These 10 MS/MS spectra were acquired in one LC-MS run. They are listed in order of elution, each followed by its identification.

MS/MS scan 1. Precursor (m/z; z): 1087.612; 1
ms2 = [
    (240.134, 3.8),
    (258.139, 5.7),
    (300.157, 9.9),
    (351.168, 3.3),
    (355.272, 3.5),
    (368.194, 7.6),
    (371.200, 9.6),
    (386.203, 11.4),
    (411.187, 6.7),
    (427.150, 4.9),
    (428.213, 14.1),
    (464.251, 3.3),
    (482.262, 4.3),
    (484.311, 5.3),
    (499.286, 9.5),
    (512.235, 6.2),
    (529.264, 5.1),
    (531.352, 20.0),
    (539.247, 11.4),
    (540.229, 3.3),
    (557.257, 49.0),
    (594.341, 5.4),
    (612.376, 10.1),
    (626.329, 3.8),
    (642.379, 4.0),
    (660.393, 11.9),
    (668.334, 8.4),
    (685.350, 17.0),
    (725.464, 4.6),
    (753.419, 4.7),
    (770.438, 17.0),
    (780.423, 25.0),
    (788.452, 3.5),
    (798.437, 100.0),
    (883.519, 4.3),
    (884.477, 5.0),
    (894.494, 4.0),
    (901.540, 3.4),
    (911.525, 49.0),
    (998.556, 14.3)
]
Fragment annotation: 300.157 [b3] | 355.272 [internal-KLL] | 368.194 [internal-QEK-H2O] | 386.203 [internal-QEK] | 428.213 [b4] | 484.311 [internal-EKLL] | 499.286 [internal-IQEK] | 529.264 [a5] | 531.352 [y5] | 539.247 [b5-H2O] | 540.229 [b5-NH3] | 557.257 [b5] | 642.379 [y6-H2O] | 660.393 [y6] | 668.334 [b6-NH3] | 685.350 [b6] | 770.438 [y7-H2O] | 780.423 [b7-H2O] | 788.452 [y7] | 798.437 [b7] | 883.519 [y8-H2O] | 894.494 [b8-NH3] | 901.540 [y8] | 911.525 [b8] | 998.556 [b9]
Likeliest peptide: GEIQEKLLSA 0.99
PTMs: none | Molecular formula: C47H82N12O17 | Theoretical neutral mass: 1086.5921 Da | Backbone bonds with an ion: 8 of 9 | From protein: Epiplakin (EPPK1, P58107) | Taxon: Homo sapiens | Measured neutral mass: 1086.605 Da

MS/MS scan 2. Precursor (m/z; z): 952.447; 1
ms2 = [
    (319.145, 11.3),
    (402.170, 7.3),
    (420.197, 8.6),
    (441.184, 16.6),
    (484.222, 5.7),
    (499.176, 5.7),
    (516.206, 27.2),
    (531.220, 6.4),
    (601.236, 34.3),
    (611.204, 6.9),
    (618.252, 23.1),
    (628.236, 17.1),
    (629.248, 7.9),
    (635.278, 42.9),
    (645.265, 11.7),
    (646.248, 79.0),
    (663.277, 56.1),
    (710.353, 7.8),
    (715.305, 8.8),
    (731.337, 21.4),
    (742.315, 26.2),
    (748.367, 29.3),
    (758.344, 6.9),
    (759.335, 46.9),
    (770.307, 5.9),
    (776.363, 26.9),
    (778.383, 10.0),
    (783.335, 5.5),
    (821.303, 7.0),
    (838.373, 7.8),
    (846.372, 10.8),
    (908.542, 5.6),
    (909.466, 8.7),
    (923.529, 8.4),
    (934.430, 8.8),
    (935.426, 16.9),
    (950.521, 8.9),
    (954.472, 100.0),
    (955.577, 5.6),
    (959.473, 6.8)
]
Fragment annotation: 319.145 [internal-NGF] | 441.184 [b4-H2O] | 499.176 [b5-NH3] | 516.206 [b5] | 635.278 [a6] | 645.265 [b6-H2O] | 646.248 [b6-NH3] | 663.277 [b6] | 748.367 [a7] | 758.344 [b7-H2O] | 759.335 [b7-NH3] | 776.363 [b7] | 838.373 [y8] | 846.372 [b8-NH3] | 934.430 [parent-H2O] | 935.426 [parent-NH3]
Likeliest peptide: NETNGFISA 0.99
PTMs: none | Molecular formula: C40H61N11O16 | Theoretical neutral mass: 951.4298 Da | Backbone bonds with an ion: 4 of 8 | From protein: Mesoderm induction early response protein 3 (MIER3, Q7Z3K6) | Taxon: Homo sapiens | Measured neutral mass: 951.440 Da

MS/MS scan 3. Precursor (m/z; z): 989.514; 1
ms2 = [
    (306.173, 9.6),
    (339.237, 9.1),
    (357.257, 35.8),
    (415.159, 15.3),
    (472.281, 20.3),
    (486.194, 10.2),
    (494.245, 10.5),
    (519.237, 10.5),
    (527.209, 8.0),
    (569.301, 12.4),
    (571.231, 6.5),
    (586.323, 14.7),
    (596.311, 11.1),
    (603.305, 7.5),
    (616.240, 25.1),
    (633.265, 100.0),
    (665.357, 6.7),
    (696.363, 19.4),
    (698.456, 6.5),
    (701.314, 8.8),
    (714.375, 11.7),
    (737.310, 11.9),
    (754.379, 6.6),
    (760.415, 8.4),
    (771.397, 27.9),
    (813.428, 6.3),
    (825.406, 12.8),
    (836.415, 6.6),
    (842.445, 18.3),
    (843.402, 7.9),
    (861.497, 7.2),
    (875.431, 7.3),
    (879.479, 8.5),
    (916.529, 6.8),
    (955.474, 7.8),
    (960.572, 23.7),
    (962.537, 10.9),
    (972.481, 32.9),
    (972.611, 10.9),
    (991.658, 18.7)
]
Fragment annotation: 339.237 [y3-H2O] | 357.257 [y3] | 415.159 [internal-GQND] | 472.281 [y4] | 569.301 [y5-NH3] | 586.323 [y5] | 616.240 [b6-NH3] | 633.265 [b6] | 696.363 [y6-H2O] | 714.375 [y6] | 754.379 [y7-NH3] | 771.397 [y7] | 825.406 [b8-H2O] | 842.445 [y8] | 843.402 [b8] | 972.481 [parent-NH3]
Likeliest peptide: FAGQNDPLK 0.99
PTMs: none | Molecular formula: C44H68N12O14 | Theoretical neutral mass: 988.4978 Da | Backbone bonds with an ion: 7 of 8 | From protein: Microtubule-associated protein 4 (MAP4, P27816) | Taxon: Homo sapiens | Measured neutral mass: 988.507 Da

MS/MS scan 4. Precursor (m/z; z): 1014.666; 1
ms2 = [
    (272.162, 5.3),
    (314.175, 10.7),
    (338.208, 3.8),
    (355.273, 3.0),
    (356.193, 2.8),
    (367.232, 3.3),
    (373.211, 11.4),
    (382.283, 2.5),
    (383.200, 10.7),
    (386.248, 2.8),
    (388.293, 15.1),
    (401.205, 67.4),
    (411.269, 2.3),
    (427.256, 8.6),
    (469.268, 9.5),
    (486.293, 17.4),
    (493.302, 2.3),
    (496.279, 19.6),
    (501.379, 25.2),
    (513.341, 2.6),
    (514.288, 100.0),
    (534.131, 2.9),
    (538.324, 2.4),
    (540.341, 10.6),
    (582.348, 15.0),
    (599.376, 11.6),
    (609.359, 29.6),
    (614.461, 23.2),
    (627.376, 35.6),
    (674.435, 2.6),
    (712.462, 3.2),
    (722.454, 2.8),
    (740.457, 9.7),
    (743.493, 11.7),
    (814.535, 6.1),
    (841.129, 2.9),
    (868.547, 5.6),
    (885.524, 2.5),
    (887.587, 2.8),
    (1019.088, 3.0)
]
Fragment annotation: 272.162 [b3] | 314.175 [internal-LAE] | 355.273 [internal-LLK] | 373.211 [a4] | 383.200 [b4-H2O] | 388.293 [y3] | 401.205 [b4] | 427.256 [internal-LAEI] | 486.293 [a5] | 496.279 [b5-H2O] | 501.379 [y4] | 514.288 [b5] | 599.376 [a6] | 609.359 [b6-H2O] | 614.461 [y5] | 627.376 [b6] | 712.462 [a7] | 722.454 [b7-H2O] | 740.457 [b7] | 743.493 [y6] | 814.535 [y7] | 868.547 [b8]
Likeliest peptide: SLAEILLKK 0.99
PTMs: none | Molecular formula: C47H87N11O13 | Theoretical neutral mass: 1013.6485 Da | Backbone bonds with an ion: 7 of 8 | Measured neutral mass: 1013.659 Da

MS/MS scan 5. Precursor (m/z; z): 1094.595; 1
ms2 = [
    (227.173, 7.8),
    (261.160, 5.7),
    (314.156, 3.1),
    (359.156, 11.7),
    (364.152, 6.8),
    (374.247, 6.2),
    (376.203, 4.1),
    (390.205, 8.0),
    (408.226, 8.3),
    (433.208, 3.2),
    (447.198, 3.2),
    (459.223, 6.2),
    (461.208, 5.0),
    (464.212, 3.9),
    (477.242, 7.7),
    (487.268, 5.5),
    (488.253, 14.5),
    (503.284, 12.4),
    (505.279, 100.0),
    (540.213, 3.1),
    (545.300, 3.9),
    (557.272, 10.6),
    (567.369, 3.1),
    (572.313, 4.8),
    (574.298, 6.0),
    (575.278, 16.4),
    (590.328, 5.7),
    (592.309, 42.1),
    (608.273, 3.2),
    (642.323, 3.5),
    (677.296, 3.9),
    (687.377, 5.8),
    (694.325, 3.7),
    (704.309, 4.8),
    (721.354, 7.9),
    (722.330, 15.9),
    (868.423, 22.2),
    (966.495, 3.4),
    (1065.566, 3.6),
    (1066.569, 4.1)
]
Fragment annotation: 227.173 [b2] | 261.160 [y2] | 364.152 [internal-FES] | 374.247 [b3] | 390.205 [internal-IFE] | 408.226 [y3] | 461.208 [internal-FESP] | 477.242 [internal-IFES] | 487.268 [y4-H2O] | 488.253 [y4-NH3] | 503.284 [b4] | 505.279 [y4] | 572.313 [b5-H2O] | 574.298 [y5-H2O] | 575.278 [y5-NH3] | 590.328 [b5] | 592.309 [y5] | 687.377 [b6] | 704.309 [y6-NH3] | 721.354 [y6] | 868.423 [y7]
Likeliest peptide: IIFESPFNK 0.99
PTMs: none | Molecular formula: C53H79N11O14 | Theoretical neutral mass: 1093.5808 Da | Backbone bonds with an ion: 6 of 8 | From protein: ATP-binding cassette sub-family C member 8 (ABCC8, Q09428) | Taxon: Homo sapiens | Measured neutral mass: 1093.588 Da

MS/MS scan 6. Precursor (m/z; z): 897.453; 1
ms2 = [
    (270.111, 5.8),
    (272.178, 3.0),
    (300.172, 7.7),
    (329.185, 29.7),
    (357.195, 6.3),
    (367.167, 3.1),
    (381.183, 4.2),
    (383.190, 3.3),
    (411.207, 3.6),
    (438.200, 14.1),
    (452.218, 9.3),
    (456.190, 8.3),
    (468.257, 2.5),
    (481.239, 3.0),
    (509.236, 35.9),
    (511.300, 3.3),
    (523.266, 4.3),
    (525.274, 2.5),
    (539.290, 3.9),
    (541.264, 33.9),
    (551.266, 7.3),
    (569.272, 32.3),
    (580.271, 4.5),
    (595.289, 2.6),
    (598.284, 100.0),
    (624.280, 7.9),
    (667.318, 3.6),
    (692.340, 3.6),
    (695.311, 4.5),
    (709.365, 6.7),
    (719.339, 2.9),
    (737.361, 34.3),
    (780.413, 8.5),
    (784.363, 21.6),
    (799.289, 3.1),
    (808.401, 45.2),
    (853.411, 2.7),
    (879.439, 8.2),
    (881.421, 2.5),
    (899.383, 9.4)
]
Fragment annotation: 270.111 [internal-GPD] | 272.178 [a2] | 300.172 [b2] | 329.185 [y4] | 357.195 [b3] | 367.167 [internal-GPDP] | 381.183 [internal-PDPA] | 452.218 [internal-PDPAA] | 456.190 [internal-WGPD] | 541.264 [y6] | 551.266 [b5-H2O] | 569.272 [b5] | 580.271 [y7-H2O] | 598.284 [y7] | 709.365 [a7] | 737.361 [b7] | 780.413 [a8] | 784.363 [y8] | 808.401 [b8] | 879.439 [parent-H2O]
Likeliest peptide: LWGPDPAAA 0.99
PTMs: none | Molecular formula: C42H60N10O12 | Theoretical neutral mass: 896.4392 Da | Backbone bonds with an ion: 6 of 8 | Measured neutral mass: 896.446 Da

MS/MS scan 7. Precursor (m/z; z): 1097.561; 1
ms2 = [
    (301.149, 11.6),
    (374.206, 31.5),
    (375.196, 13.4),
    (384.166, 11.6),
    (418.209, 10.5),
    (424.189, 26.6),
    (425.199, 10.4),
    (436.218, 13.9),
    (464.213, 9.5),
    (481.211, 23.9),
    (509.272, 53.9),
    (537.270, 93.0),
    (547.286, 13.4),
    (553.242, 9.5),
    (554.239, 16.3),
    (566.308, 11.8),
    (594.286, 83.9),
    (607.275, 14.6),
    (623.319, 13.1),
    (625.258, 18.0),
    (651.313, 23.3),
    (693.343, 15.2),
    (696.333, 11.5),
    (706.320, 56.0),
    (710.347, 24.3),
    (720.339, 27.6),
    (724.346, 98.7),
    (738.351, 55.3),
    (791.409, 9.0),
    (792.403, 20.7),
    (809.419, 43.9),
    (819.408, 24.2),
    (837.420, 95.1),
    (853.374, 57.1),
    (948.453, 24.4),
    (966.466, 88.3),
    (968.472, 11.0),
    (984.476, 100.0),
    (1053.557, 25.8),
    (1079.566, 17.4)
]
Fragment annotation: 301.149 [internal-GGSV] | 374.206 [b3] | 424.189 [internal-PYY] | 425.199 [internal-PYY+i] | 481.211 [internal-PYYG] | 509.272 [a4] | 537.270 [b4] | 594.286 [b5] | 623.319 [a6] | 625.258 [internal-PYYGGS] | 651.313 [b6] | 706.320 [y7-H2O] | 710.347 [a7] | 720.339 [b7-H2O] | 724.346 [y7] | 738.351 [b7] | 809.419 [a8] | 819.408 [b8-H2O] | 837.420 [b8] | 948.453 [b9-H2O] | 966.466 [b9] | 984.476 [y9] | 1079.566 [parent-H2O]
Likeliest peptide: LPYYGGSVEI 0.99
PTMs: none | Molecular formula: C52H76N10O16 | Theoretical neutral mass: 1096.5441 Da | Backbone bonds with an ion: 8 of 9 | From protein: Leishmanolysin-like peptidase (LMLN, Q96KR4) | Taxon: Homo sapiens | Measured neutral mass: 1096.554 Da

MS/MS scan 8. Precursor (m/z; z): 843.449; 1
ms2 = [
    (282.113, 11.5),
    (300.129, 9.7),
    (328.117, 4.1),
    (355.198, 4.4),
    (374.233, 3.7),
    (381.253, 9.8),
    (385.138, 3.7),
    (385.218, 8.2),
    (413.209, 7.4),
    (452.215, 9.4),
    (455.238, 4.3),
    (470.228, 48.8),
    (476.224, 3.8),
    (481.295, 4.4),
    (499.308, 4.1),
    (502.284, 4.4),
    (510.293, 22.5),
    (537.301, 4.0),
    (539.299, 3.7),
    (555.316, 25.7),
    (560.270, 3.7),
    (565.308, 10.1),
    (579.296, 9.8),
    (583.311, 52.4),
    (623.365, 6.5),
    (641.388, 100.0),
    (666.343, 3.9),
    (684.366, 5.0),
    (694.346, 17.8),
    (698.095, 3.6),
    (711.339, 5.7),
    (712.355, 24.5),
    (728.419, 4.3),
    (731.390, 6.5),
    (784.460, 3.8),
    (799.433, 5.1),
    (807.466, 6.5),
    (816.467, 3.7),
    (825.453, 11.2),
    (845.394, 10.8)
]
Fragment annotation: 300.129 [b3] | 355.198 [internal-SPLG] | 374.233 [y3] | 381.253 [internal-PLGL] | 413.209 [b4] | 452.215 [b5-H2O] | 470.228 [b5] | 510.293 [internal-PLGLE] | 555.316 [a6] | 565.308 [b6-H2O] | 583.311 [b6] | 623.365 [y6-H2O] | 641.388 [y6] | 684.366 [a7] | 694.346 [b7-H2O] | 712.355 [b7] | 728.419 [y7] | 825.453 [parent-H2O]
Likeliest peptide: DSPLGLEI 0.98
PTMs: none | Molecular formula: C37H62N8O14 | Theoretical neutral mass: 842.4385 Da | Backbone bonds with an ion: 7 of 7 | From protein: Connector enhancer of kinase suppressor of ras 1 (CNKSR1, Q969H4) | Taxon: Homo sapiens | Measured neutral mass: 842.442 Da

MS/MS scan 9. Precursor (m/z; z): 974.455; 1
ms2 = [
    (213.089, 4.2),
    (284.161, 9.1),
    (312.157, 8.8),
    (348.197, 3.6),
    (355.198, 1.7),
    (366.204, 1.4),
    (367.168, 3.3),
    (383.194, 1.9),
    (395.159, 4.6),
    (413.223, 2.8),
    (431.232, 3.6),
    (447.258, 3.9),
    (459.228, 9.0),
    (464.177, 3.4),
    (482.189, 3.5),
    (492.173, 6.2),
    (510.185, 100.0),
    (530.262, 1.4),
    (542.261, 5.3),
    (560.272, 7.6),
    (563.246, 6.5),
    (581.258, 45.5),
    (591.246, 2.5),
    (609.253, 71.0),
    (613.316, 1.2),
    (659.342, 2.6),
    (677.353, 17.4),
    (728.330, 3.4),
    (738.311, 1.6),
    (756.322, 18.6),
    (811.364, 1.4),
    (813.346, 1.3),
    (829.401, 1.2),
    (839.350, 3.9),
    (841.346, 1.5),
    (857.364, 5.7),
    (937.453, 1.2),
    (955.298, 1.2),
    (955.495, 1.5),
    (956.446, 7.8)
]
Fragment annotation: 213.089 [internal-PD] | 312.157 [internal-PDV] | 348.197 [y3-H2O] | 366.204 [y3] | 367.168 [a4] | 383.194 [internal-APDV] | 395.159 [b4] | 447.258 [y4-H2O] | 459.228 [internal-PDVF] | 482.189 [a5] | 492.173 [b5-H2O] | 510.185 [b5] | 560.272 [internal-PDVFT] | 581.258 [a6] | 591.246 [b6-H2O] | 609.253 [b6] | 659.342 [y6-H2O] | 677.353 [y6] | 728.330 [a7] | 738.311 [b7-H2O] | 756.322 [b7] | 857.364 [b8] | 956.446 [parent-H2O]
Likeliest peptide: [Gln->pyro-Glu]-QDAPDVFTV 0.99
PTMs: cyclisation to pyroglutamate on the N-terminus | Molecular formula: C44H63N9O16 | Theoretical neutral mass: 973.4393 Da | Backbone bonds with an ion: 6 of 8 | From protein: Protein mono-ADP-ribosyltransferase PARP4 (PARP4, Q9UKK3) | Taxon: Homo sapiens | Measured neutral mass: 973.448 Da

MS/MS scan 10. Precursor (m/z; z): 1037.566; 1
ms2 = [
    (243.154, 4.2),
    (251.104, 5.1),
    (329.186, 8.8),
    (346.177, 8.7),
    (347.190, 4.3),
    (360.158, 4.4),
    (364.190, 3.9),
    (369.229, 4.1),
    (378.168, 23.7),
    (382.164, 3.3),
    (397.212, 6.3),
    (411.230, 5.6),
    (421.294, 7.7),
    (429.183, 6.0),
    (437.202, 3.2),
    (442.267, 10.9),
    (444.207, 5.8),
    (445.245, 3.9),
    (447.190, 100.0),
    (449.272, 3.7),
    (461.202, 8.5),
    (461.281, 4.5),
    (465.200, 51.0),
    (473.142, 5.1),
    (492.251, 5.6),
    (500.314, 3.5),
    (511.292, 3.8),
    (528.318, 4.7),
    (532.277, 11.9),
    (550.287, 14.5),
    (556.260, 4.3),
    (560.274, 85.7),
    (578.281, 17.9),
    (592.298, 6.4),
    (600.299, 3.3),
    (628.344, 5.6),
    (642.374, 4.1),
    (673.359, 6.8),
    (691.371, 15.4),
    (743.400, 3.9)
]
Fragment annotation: 251.104 [internal-YS] | 329.186 [y3-H2O] | 346.177 [internal-YSI-H2O] | 347.190 [y3] | 364.190 [internal-YSI] | 378.168 [b3] | 437.202 [a4] | 442.267 [y4-H2O] | 447.190 [b4-H2O] | 465.200 [b4] | 550.287 [a5] | 560.274 [b5-H2O] | 578.281 [b5] | 642.374 [y6-H2O] | 673.359 [b6-H2O] | 691.371 [b6]
Likeliest peptide: DVYSILQSI 0.99
PTMs: none | Molecular formula: C47H76N10O16 | Theoretical neutral mass: 1036.5441 Da | Backbone bonds with an ion: 4 of 8 | From protein: Exostosin-2 (EXT2, Q93063) | Taxon: Homo sapiens | Measured neutral mass: 1036.559 Da

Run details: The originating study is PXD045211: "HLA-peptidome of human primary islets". Sample origin: Homo sapiens. Recorded for this sample: material: pancreatic islets; clinical group: non-diabetic donor; treatment: none (untreated); extract: HLA class I-bound peptides (W6/32 immunoprecipitation). The peptides were measured without protease digestion. Instrument | timsTOF SCP.